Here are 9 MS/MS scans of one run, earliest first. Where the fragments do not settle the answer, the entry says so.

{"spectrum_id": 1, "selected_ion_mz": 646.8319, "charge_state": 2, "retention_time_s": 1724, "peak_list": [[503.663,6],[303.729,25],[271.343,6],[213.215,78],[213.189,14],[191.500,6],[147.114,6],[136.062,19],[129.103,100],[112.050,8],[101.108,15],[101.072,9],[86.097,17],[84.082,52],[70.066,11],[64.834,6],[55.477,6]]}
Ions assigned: 84.082 = immonium K-NH3 | 86.097 = immonium L/I | 101.108 = a1 | 129.103 = y1-H2O | 147.114 = y1
Proposed peptide: KVSADEINAAM[+15.9949]K
Assignment confidence: tentative, 60%
Competing matches: none of these - tentative, 40%
Precursor neutral mass: 1291.649 Da

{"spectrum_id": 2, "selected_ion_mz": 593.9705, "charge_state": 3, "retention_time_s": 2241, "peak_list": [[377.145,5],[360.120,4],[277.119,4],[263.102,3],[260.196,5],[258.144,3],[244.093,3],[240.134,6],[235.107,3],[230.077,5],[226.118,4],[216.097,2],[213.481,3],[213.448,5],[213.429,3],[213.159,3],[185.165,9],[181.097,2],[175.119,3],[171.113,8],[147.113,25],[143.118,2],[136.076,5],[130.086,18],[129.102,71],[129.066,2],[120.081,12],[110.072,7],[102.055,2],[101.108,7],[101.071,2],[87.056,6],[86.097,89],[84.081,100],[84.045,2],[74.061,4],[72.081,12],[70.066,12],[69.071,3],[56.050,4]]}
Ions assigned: 70.066 = immonium P | 74.061 = y1(2+) | 84.045 = immonium E-H2O | 84.081 = immonium K-NH3 | 86.097 = immonium L/I | 87.056 = immonium N | 101.108 = a1 | 102.055 = immonium E | 120.081 = immonium F | 129.102 = y1-H2O | 130.086 = y1-NH3 | 147.113 = y1 | 226.118 = b2-NH3 | 260.196 = y2 | 360.120 = PM[+15.9949]D internal | 377.145 = NDF internal
Proposed peptide: KNDFEKPM[+15.9949]DLTNAIK
Assignment confidence: tentative, 60%
Competing matches: none of these - tentative, 40%
Precursor neutral mass: 1778.890 Da

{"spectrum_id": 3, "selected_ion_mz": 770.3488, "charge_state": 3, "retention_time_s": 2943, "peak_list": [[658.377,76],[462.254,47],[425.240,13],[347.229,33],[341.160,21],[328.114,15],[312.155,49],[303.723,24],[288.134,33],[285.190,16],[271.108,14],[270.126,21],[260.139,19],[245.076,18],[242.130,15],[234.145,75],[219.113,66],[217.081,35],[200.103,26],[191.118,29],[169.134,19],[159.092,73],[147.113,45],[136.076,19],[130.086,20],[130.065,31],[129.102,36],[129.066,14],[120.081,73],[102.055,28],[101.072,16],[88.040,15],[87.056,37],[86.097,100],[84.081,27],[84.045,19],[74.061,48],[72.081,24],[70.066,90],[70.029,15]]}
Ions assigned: 70.066 = immonium P | 72.081 = immonium V | 74.061 = y1(2+) | 84.045 = immonium E-H2O | 84.081 = immonium K-NH3 | 86.097 = immonium L/I | 87.056 = immonium N | 88.040 = immonium D | 101.072 = GA-CO internal | 102.055 = immonium E | 120.081 = immonium F | 129.066 = GA internal | 129.102 = y1-H2O | 130.086 = y1-NH3 | 147.113 = y1 | 159.092 = immonium W | 217.081 = TD internal | 234.145 = y2 | 245.076 = DE internal | 260.139 = a2 | 270.126 = b2-H2O | 288.134 = b2 | 312.155 = PVD internal | 341.160 = b3-H2O | 347.229 = y3 | 425.240 = PVDL internal | 462.254 = y4 | 658.377 = y6
Proposed peptide: WTAADNFSGATDENGNPVDLSK
Assignment confidence: good, 90%
Bond coverage: 6 of 21; Precursor neutral mass: 2308.025 Da

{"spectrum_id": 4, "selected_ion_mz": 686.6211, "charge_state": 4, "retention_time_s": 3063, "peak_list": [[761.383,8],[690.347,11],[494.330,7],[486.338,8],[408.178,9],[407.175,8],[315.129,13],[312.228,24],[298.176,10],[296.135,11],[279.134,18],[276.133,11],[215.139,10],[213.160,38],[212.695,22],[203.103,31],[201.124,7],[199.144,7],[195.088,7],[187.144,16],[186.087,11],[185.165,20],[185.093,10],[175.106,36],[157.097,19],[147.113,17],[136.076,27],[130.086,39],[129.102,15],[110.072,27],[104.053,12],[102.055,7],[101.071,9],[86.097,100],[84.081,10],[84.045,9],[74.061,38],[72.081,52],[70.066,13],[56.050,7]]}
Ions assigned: 72.081 = immonium V | 74.061 = y1(2+) | 84.045 = immonium E-H2O | 84.081 = immonium K-NH3 | 86.097 = immonium L/I | 101.071 = immonium Q | 102.055 = immonium E | 110.072 = immonium H | 129.102 = y1-H2O | 130.086 = y1-NH3 | 147.113 = y1 | 175.106 = a2 | 185.093 = b2-H2O | 185.165 = LV-CO internal | 187.144 = TI-CO internal | 195.088 = GH internal | 199.144 = VV internal | 201.124 = VT internal | 203.103 = b2 | 213.160 = LV internal | 215.139 = TI internal | 296.135 = TGH internal | 298.176 = b3-H2O | 312.228 = LVV internal
Proposed peptide: TTITGHVTTTDLALHQHDLVVETLK
Assignment confidence: tentative, 60%
Competing matches: none of these - tentative, 40%
Precursor neutral mass: 2742.455 Da

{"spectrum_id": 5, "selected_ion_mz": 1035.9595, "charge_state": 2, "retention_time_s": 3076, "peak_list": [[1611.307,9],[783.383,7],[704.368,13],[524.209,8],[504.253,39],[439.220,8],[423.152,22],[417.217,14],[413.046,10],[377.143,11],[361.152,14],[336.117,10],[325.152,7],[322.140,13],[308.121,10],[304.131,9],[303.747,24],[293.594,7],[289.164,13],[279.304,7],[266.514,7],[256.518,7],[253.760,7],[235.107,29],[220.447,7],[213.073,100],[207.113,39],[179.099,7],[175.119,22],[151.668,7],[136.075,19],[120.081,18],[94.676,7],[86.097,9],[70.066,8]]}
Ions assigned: 86.097 = immonium L/I | 120.081 = immonium F | 136.075 = immonium Y | 175.119 = y1 | 207.113 = a2 | 235.107 = b2 | 289.164 = y2 | 304.131 = b3-H2O | 308.121 = SGY internal | 322.140 = b3 | 336.117 = GYD internal | 361.152 = b4-H2O | 377.143 = DFN internal | 417.217 = y3 | 423.152 = SGYD internal | 504.253 = y4 | 524.209 = b5-H2O | 704.368 = y6
Proposed peptide: SFSGYDFNASGAYSLSQNR
Assignment confidence: good, 90%
Bond coverage: 7 of 18; Precursor neutral mass: 2069.904 Da

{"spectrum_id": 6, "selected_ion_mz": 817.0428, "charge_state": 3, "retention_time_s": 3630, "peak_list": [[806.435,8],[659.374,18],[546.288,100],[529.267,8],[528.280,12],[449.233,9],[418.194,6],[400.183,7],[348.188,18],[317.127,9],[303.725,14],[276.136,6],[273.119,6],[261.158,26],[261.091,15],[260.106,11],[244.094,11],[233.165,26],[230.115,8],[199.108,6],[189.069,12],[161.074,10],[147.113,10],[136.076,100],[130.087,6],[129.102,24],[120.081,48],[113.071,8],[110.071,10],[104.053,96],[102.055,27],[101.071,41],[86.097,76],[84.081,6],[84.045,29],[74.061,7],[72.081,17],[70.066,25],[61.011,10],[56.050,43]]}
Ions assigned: 70.066 = immonium P | 74.061 = y1(2+) | 84.045 = immonium E-H2O | 84.081 = immonium K-NH3 | 86.097 = immonium L/I | 101.071 = immonium Q | 102.055 = immonium E | 104.053 = immonium M | 120.081 = immonium F | 129.102 = y1-H2O | 130.087 = y1-NH3 | 136.076 = immonium Y | 147.113 = y1 | 161.074 = GM-CO internal | 189.069 = GM internal | 199.108 = PT internal | 233.165 = a2 | 244.094 = DQ internal | 260.106 = QM internal | 261.091 = ME internal | 261.158 = b2 | 273.119 = QSG internal | 276.136 = QF internal | 317.127 = GQM internal | 348.188 = y3 | 400.183 = PTSN internal | 449.233 = y4 | 528.280 = y5-H2O | 529.267 = y5-NH3 | 546.288 = y5 | 659.374 = y6 | 806.435 = y7
Proposed peptide: LFDQQSGQMEYGMQFLPTSNK
Assignment confidence: good, 90%
Bond coverage: 7 of 20; Precursor neutral mass: 2448.107 Da

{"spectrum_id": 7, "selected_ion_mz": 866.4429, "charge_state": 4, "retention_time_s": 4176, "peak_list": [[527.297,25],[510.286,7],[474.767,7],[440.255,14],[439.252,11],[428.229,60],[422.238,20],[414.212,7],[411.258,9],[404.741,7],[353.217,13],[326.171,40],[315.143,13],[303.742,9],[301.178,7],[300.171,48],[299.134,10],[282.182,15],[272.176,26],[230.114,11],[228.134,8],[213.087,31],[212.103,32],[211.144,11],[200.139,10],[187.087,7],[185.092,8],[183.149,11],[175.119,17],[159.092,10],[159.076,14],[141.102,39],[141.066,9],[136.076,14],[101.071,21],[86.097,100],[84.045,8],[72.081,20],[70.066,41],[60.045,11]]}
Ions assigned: 60.045 = immonium S | 70.066 = immonium P | 72.081 = immonium V | 84.045 = immonium E-H2O | 86.097 = immonium L/I | 101.071 = immonium Q | 136.076 = immonium Y | 141.066 = AS-H2O internal | 159.076 = AS internal | 159.092 = immonium W | 175.119 = y1 | 183.149 = PL-CO internal | 185.092 = PD-CO internal | 200.139 = y3-NH3(2+) | 211.144 = PL internal | 212.103 = AAS-H2O internal | 213.087 = PD internal | 228.134 = QV internal | 230.114 = AAS internal | 272.176 = a2 | 282.182 = PLA internal | 300.171 = b2 | 315.143 = WQ internal | 326.171 = PDL internal | 353.217 = PLAA internal | 414.212 = WQV internal | 428.229 = b3 | 439.252 = PDLL internal | 527.297 = b4
Proposed peptide: IWQVPLAASAASAPDLLTTESMDLGDYETLKR
Assignment confidence: tentative, 60%
Competing matches: none of these - tentative, 40%
Precursor neutral mass: 3461.742 Da

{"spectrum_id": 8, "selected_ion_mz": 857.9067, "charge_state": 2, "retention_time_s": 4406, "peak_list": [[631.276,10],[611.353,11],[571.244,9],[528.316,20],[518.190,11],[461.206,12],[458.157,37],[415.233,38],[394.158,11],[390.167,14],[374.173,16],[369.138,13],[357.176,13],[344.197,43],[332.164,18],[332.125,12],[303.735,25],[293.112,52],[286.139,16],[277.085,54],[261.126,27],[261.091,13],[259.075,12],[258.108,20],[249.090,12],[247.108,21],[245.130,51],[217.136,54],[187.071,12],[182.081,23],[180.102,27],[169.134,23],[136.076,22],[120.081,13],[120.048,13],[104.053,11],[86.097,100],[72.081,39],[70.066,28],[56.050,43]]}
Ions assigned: 70.066 = immonium P | 72.081 = immonium V | 86.097 = immonium L/I | 104.053 = immonium M | 120.081 = immonium F | 136.076 = immonium Y | 182.081 = y1 | 187.071 = GE internal | 217.136 = a2 | 245.130 = b2 | 249.090 = M[+15.9949]E-CO internal | 258.108 = EAG internal | 259.075 = M[+15.9949]E-H2O internal | 261.091 = ME internal | 261.126 = LM[+15.9949] internal | 277.085 = M[+15.9949]E internal | 286.139 = GEV internal | 293.112 = y2-H2O | 332.125 = MEA internal | 332.164 = ALM[+15.9949] internal | 344.197 = VPF internal | 357.176 = AGEV internal | 374.173 = b3 | 390.167 = LM[+15.9949]E internal | 394.158 = y3-CH4SO | 415.233 = PFVA internal | 458.157 = y3 | 461.206 = ALM[+15.9949]E internal | 528.316 = PFVAL internal | 571.244 = y4 | 631.276 = b6
Proposed peptide: IMEAGEVPFVALM[+15.9949]EY
Assignment confidence: good, 90%
Bond coverage: 6 of 14; Precursor neutral mass: 1713.799 Da

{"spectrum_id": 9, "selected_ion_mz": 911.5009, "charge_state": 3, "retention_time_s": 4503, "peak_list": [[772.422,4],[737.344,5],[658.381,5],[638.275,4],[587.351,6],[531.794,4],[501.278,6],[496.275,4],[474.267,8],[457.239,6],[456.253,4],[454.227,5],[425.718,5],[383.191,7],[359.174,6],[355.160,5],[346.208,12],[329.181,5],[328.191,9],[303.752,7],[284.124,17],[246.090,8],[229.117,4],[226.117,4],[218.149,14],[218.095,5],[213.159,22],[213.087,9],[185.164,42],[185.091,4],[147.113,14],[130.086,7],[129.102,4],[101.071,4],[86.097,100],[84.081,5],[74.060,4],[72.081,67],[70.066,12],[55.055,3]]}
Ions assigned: 70.066 = immonium P | 72.081 = immonium V | 74.060 = y1(2+) | 84.081 = immonium K-NH3 | 86.097 = immonium L/I | 101.071 = immonium Q | 129.102 = y1-H2O | 130.086 = y1-NH3 | 147.113 = y1 | 185.091 = PD-CO internal | 185.164 = a2 | 213.087 = PD internal | 213.159 = b2 | 218.149 = y2 | 226.117 = PQ internal | 229.117 = EV internal | 284.124 = PDA internal | 329.181 = y3-NH3 | 346.208 = y3 | 355.160 = PQE internal | 454.227 = PQEV internal | 456.253 = y4-H2O | 457.239 = y4-NH3 | 474.267 = y4 | 496.275 = b5 | 587.351 = y5 | 638.275 = PDAPQE internal | 658.381 = y6
Proposed peptide: VLPDAPQEVLLVLDATTGQNALQQAK
Assignment confidence: good, 90%
Bond coverage: 8 of 25; Precursor neutral mass: 2731.481 Da

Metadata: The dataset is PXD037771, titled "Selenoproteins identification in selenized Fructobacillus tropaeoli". The sample is from Fructobacillus tropaeoli. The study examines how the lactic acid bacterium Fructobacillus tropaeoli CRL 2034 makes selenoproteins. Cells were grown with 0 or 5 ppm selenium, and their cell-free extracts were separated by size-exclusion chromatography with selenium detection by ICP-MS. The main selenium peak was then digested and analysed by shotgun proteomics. Cell-free extract separated by SEC (Superdex 200) with ICP-MS detection of Se; main peak collected, reduced (DTT), alkylated (iodoacetamide), trypsin digested on filter; nanoLC C18 90 min gradient, Q Exactive HF MS/MS. Experimental condition: strain: CRL 2034; material: cell-free extract; medium: MRSf; time: 24 h growth; extract: size-exclusion chromatography selenium peak fraction, trypsin digest. Proteins were digested with trypsin. Mass spectrometer: Q Exactive HF. Fragmentation method: HCD.